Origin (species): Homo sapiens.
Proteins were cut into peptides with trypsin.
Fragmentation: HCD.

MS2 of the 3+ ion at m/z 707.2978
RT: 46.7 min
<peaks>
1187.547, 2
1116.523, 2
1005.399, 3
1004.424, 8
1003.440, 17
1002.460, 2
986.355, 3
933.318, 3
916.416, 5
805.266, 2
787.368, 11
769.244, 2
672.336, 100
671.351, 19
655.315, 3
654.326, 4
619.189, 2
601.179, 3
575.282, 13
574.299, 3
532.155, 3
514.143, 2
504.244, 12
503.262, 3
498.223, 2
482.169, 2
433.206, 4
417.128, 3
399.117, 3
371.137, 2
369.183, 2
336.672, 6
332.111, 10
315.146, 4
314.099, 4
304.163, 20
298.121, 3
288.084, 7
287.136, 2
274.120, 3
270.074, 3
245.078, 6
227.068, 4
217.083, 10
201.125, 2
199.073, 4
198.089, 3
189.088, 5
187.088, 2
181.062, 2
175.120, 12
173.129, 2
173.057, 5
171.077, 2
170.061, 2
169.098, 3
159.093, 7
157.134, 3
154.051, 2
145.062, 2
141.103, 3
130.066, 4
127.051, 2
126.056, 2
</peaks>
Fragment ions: 175.120 is y1; 304.163 is y2; 433.206 is y3; 504.244 is y4; 575.282 is y5; 672.336 is y6; 336.672 is y6²⁺; 787.368 is y7; 1003.440 is y9; 1116.523 is y10; 173.057 is b2; 288.084 is b3; 417.128 is b4; 532.155 is b5; 619.189 is b6; 805.266 is b7; 287.136 is y2-NH3; 654.326 is y6-H2O; 655.315 is y6-NH3; 270.074 is b3-H2O; 399.117 is b4-H2O; 514.143 is b5-H2O; 601.179 is b6-H2O; 986.355 is b9-H2O; 145.062 is a2; 141.103 is internal PA-CO; 169.098 is internal PA; 173.129 is internal LS-CO; 189.088 is internal SE-CO; 199.073 is internal SE-H2O; 201.125 is internal LS; 217.083 is internal SE; 227.068 is internal DE-H2O; 245.078 is internal DE; 274.120 is internal SW; 314.099 is internal EDS-H2O; 315.146 is internal WQ; 332.111 is internal EDS; 498.223 is internal PAAQ[+0.9840]E; 159.093 is imm W
Interpretation: DGDEDSWQALSEDPAAQ[+0.9840]ER
Assignment confidence: 0.99
Chemical formula: C86H126N24O39
Share of listed intensity explained: 79%
Observed mass: 2118.872 Da
Stretches of unproven order: D1-G2, Q8-A9, S11-E12